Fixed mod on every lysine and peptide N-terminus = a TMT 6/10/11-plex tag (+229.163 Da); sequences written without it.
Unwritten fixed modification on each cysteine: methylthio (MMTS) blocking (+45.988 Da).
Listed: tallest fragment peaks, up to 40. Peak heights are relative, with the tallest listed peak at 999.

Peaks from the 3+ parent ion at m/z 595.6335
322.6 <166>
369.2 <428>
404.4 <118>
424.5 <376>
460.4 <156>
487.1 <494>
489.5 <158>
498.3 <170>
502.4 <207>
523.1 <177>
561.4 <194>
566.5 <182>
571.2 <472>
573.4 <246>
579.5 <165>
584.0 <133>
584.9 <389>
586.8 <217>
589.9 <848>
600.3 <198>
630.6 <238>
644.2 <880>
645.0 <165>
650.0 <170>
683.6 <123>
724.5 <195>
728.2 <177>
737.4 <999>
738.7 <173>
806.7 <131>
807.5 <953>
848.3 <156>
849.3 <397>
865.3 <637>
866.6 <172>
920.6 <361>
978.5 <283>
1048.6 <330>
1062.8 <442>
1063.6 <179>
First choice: SNAAAYLQHLCYR, probability 0.99
Calculated mass: 1783.8701 Da | Error: +4.8 ppm | Explained intensity: 50% | Protein match: Catenin delta-1 (CTNND1, O60716) | Protein positions: 384-396 | Neutral mass: 1783.879 Da
What each peak is: 369.2 (y5^2+) | 404.4 (b6^2+) | 487.1 (y3) | 502.4 (b3) | 571.2 (y8^2+) | 573.4 (b4) | 589.9 (precursor-H2O^3+) | 600.3 (y4) | 650.0 (b10^2+) | 724.5 (b11^2+) | 737.4 (y5) | 807.5 (b6) | 920.6 (b7) | 978.5 (y7) | 1048.6 (b8)

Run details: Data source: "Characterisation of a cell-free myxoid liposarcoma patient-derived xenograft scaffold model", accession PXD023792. Origin (species): Homo sapiens. Sample conditions: material: decellularised tumour scaffold; clinical group: myxoid liposarcoma. The protease used was trypsin. How were the spectra acquired? On Orbitrap Fusion, using CID. Fragment m/z values are accurate only to about 0.5.